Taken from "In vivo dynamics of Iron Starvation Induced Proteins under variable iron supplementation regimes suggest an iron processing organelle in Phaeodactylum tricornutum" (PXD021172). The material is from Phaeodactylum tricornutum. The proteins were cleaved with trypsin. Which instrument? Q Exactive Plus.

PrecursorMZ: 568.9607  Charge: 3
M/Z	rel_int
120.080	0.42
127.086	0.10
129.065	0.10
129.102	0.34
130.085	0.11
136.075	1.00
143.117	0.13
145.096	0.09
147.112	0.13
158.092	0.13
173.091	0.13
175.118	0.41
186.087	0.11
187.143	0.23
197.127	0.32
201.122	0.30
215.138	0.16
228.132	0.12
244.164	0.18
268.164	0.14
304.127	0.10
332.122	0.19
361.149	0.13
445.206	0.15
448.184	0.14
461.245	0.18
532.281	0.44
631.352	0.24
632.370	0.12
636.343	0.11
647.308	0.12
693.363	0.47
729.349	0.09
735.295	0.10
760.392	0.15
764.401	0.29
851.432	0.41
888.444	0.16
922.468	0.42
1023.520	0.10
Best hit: [+57.0215]-QYLGQVAGAEVAANTR
Estimated confidence: 0.60
Assigned peaks:
  175.118 y1+
  461.245 y4+
  532.281 y5+
  631.352 y6+
  760.392 y7+
  888.444 y9+
  186.087 b1+
  647.308 b5+
  332.122 b2-NH3+
  445.206 b3-NH3+
  729.349 b6-NH3+
  158.092 a1+
  228.132 int(VAG)
  136.075 imm Y